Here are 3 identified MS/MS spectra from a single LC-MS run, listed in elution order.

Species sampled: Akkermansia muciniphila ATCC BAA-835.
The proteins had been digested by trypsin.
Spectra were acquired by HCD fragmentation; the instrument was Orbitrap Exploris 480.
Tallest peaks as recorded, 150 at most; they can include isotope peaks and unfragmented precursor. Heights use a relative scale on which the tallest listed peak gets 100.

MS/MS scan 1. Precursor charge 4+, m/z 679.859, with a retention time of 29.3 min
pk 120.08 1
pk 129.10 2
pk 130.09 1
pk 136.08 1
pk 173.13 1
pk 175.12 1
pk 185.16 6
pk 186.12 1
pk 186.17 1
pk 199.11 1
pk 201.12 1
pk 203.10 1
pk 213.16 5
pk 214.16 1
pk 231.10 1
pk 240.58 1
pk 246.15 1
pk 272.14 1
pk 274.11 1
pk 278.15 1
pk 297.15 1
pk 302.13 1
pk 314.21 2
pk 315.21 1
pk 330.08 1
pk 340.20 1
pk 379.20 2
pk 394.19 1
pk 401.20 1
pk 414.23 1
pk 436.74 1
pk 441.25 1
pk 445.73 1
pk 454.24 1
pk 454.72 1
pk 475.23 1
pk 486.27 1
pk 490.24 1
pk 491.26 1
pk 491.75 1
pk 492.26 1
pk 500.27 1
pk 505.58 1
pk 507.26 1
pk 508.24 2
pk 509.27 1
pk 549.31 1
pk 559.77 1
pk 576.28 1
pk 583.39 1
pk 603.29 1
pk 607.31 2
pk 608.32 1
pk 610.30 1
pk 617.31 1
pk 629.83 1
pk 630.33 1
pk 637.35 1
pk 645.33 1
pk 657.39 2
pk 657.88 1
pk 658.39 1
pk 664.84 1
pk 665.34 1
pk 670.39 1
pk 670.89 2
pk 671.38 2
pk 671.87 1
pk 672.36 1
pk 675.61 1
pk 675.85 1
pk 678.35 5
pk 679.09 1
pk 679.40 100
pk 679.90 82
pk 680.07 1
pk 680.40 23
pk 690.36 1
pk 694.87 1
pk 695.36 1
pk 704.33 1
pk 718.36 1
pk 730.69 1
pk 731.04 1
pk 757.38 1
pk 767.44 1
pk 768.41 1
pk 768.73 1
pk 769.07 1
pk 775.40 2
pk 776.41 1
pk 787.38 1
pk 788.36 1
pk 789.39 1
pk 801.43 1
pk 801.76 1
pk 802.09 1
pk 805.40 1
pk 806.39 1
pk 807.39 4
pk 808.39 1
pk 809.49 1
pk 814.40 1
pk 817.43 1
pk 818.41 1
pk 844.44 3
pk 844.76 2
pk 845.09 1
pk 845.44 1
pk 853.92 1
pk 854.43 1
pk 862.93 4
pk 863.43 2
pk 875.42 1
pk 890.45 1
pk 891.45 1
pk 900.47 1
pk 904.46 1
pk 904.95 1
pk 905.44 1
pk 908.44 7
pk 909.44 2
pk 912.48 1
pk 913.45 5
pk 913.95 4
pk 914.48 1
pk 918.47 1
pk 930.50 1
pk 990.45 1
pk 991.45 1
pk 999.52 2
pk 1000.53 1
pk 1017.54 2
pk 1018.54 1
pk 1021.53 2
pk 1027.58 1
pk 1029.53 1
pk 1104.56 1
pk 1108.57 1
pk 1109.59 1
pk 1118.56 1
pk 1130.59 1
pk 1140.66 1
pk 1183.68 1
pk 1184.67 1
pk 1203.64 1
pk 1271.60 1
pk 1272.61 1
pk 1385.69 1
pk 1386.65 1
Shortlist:
1. GKEVLMRVDFNVPLKDGEITNDAR [99%]
Interpreted peaks: 120.08 is imm(F), 175.12 is y1, 186.12 is b2, 199.11 is b4-NH3(2+), 246.15 is y2, 297.15 is b3-H2O, 401.20 is y7-NH3(2+), 414.23 is b4, 475.23 is y4, 559.77 is y10(2+), 576.28 is y5, 607.31 is y11-H2O(2+), 645.33 is b11(2+), 664.84 is y12(2+), 665.34 is y12(2+) M+1, 675.61 is p-NH3(4+), 675.85 is p-NH3(4+) M+1, 694.87 is b12(2+), 730.69 is y19(3+), 768.41 is y20(3+), 801.43 is y21(3+), 801.76 is y21(3+) M+1, 802.09 is y21(3+) M+2, 818.41 is y7, 844.44 is y22(3+), 875.42 is y8, 990.45 is y9, 991.45 is y9 M+1, 1021.53 is y18-NH3(2+), 1118.56 is y10
Probably mixed in: LVTPNKNYSITEAVETMK, charge 3, m/z 680.02; its peaks: 213.16 is b2, 278.15 is y2, 314.21 is b3, 379.20 is y3, 508.24 is y4, 678.35 is y6, 767.44 is b7, 807.39 is y7, 908.44 is y8, 930.50 is b8, 1017.54 is b9

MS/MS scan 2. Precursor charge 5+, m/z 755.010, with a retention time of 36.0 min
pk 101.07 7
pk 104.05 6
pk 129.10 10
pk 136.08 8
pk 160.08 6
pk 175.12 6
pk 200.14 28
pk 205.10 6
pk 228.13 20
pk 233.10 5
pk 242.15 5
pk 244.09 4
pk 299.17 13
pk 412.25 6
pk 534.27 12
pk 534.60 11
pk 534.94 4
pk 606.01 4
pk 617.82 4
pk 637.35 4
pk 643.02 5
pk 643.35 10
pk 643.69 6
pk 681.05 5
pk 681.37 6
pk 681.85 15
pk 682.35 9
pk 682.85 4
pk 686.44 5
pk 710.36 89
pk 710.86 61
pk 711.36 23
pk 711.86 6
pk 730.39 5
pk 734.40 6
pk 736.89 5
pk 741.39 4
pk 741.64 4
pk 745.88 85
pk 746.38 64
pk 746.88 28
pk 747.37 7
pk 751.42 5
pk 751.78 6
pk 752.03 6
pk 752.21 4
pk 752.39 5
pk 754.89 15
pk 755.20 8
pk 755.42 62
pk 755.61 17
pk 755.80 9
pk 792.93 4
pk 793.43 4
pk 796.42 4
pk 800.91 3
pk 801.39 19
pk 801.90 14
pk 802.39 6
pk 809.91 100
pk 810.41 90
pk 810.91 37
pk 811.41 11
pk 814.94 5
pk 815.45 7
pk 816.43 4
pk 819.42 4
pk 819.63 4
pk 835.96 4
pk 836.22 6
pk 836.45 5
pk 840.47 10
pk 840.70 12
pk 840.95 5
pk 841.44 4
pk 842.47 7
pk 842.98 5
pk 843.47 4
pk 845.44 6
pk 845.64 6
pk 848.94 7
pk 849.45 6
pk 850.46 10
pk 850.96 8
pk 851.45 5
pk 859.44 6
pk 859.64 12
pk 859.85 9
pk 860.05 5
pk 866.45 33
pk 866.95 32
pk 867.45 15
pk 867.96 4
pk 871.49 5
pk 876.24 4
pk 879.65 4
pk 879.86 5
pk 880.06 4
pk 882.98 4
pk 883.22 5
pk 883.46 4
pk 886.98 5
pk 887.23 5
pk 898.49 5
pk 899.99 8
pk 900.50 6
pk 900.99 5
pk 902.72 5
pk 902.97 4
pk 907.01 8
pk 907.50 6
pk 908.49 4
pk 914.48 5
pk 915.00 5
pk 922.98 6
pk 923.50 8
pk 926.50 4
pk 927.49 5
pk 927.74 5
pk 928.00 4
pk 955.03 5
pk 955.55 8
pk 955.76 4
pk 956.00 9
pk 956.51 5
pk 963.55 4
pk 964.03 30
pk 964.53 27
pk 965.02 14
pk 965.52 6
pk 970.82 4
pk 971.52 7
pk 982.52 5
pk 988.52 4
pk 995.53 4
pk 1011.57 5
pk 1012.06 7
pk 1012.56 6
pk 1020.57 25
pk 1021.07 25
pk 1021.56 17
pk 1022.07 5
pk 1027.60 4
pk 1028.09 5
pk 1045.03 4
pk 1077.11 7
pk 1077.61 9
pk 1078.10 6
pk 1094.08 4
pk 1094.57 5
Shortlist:
1. NLAIIAHVDHGKTTLVDQLLQAGGAYRANQAVQER [90%]
Interpreted peaks: 101.07 is imm(Q), 136.08 is imm(Y), 175.12 is y1, 200.14 is a2, 228.13 is b2, 242.15 is internal QL, 244.09 is internal DQ, 299.17 is b3, 412.25 is b4, 617.82 is y10(2+), 643.02 is b18(3+), 643.35 is b18(3+) M+1, 643.69 is b18(3+) M+2, 681.85 is y12(2+), 682.35 is y12(2+) M+1, 682.85 is y12(2+) M+2, 710.36 is y13(2+), 710.86 is y13(2+) M+1, 711.36 is y13(2+) M+2, 711.86 is y13(2+) M+3, 730.39 is y6, 745.88 is y14(2+), 746.38 is y14(2+) M+1, 746.88 is y14(2+) M+2, 747.37 is y14(2+) M+3, 801.39 is y15-NH3(2+), 801.90 is y15-NH3(2+) M+1, 802.39 is y15-NH3(2+) M+2, 809.91 is y15(2+), 810.41 is y15(2+) M+1, 810.91 is y15(2+) M+2, 811.41 is y15(2+) M+3, 842.47 is b16(2+), 842.98 is b16(2+) M+1, 843.47 is b16(2+) M+2, 866.45 is y16(2+), 866.95 is y16(2+) M+1, 867.45 is y16(2+) M+2, 867.96 is y16(2+) M+3, 899.99 is b17(2+), 900.50 is b17(2+) M+1, 900.99 is b17(2+) M+2, 914.48 is y17-NH3(2+), 922.98 is y17(2+), 955.03 is b18-H2O(2+), 964.03 is b18(2+), 964.53 is b18(2+) M+1, 1012.06 is b19-NH3(2+), 1020.57 is b19(2+), 1021.07 is b19(2+) M+1, 1021.56 is b19(2+) M+2, 1022.07 is b19(2+) M+3, 1077.11 is b20(2+), 1077.61 is b20(2+) M+1, 1078.10 is b20(2+) M+2, 1094.08 is y20(2+), 1094.57 is y20(2+) M+1

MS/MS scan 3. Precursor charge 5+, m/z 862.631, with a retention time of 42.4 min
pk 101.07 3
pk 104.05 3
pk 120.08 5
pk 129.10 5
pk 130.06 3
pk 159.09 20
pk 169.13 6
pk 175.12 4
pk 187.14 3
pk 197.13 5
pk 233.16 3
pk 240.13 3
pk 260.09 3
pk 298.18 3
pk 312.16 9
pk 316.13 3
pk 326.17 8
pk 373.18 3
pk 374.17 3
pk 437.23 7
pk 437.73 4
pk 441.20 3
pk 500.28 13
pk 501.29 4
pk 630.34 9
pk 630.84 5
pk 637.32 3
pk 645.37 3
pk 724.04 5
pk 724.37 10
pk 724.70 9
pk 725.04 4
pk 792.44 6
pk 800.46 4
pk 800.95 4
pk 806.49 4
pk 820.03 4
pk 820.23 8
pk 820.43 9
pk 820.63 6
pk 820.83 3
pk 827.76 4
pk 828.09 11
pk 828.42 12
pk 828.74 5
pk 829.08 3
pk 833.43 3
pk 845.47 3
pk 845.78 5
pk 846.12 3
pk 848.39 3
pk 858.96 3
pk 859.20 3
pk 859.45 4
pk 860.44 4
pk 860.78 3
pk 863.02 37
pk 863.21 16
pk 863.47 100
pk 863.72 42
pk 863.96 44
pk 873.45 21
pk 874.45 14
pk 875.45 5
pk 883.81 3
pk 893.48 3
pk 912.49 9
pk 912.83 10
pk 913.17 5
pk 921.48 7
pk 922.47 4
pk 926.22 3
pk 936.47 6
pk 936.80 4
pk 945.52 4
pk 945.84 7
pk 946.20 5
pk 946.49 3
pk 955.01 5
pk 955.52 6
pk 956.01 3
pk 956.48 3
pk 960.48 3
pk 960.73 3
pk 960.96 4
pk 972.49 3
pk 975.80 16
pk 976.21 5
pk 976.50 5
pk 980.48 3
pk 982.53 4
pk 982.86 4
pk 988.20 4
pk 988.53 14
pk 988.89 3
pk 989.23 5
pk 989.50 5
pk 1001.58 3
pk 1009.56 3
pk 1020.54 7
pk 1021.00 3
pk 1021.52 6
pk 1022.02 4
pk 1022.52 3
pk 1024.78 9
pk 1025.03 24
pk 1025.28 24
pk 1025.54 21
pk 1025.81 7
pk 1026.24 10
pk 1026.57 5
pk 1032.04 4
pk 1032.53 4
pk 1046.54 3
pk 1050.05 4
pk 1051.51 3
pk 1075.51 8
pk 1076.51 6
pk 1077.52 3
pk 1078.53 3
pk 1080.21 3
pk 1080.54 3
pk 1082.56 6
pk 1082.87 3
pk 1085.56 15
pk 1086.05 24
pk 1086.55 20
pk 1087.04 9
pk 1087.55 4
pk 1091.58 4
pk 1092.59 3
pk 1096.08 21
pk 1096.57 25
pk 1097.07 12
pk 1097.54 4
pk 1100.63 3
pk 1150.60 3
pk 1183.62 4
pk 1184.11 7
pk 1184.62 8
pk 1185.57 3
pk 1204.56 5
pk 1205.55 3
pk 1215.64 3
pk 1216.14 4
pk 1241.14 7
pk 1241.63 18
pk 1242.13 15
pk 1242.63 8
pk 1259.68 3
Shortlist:
1. SPREEGKPTVLIYGHYDVQPVDPVELWESDPFEPEVR [90%]
Interpreted peaks: 101.07 is imm(Q), 120.08 is imm(F), 159.09 is imm(W), 175.12 is y1, 298.18 is internal PTV, 312.16 is internal PVD, 326.17 is internal PVE, 374.17 is internal PFE, 437.23 is y7(2+), 437.73 is y7(2+) M+1, 441.20 is internal DPVE, 500.28 is y4, 501.29 is y4 M+1, 637.32 is internal PVDPVE, 645.37 is b12-H2O(2+), 724.04 is b19(3+), 724.37 is b19(3+) M+1, 724.70 is b19(3+) M+2, 725.04 is b19(3+) M+3, 827.76 is b22(3+), 828.09 is b22(3+) M+1, 828.42 is b22(3+) M+2, 873.45 is y7, 874.45 is y7 M+1, 875.45 is y7 M+2, 1021.52 is b18(2+), 1022.02 is b18(2+) M+1, 1022.52 is b18(2+) M+2, 1075.51 is y9, 1076.51 is y9 M+1, 1077.52 is y9 M+2, 1078.53 is y9 M+3, 1085.56 is b19(2+), 1183.62 is b21(2+), 1204.56 is y10, 1205.55 is y10 M+1, 1241.14 is b22(2+), 1241.63 is b22(2+) M+1, 1242.13 is b22(2+) M+2, 1242.63 is b22(2+) M+3